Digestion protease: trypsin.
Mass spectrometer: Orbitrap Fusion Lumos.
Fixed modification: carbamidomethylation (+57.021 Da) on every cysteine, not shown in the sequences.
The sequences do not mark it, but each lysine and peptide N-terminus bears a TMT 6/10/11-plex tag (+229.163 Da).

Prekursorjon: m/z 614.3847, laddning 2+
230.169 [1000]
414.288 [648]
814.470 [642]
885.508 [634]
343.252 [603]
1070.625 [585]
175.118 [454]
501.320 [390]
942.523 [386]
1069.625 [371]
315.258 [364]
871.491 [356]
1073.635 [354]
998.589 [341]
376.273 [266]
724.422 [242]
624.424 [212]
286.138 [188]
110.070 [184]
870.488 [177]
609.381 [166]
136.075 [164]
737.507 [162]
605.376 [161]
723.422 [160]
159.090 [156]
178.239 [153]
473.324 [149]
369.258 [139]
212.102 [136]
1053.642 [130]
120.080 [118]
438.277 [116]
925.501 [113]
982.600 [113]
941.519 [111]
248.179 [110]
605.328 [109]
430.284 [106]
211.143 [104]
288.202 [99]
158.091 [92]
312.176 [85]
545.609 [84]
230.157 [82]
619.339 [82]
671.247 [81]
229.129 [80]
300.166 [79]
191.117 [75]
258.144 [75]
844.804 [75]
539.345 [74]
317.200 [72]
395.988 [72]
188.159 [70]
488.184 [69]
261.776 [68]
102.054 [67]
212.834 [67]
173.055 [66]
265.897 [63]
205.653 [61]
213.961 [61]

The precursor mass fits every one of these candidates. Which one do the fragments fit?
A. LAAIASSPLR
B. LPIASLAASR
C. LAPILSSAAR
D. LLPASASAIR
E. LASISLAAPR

C

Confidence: 99%
Identified fragments: 158.091 y1-NH3; 175.118 y1; 229.129 y2-NH3; 230.169 tag ion; 300.166 y3-NH3; 315.258 a1; 343.252 b1; 414.288 b2; 605.376 precursor-H2O++; 624.424 b4; 737.507 b5; 814.470 y8; 885.508 y9; 982.600 b8; 1053.642 b9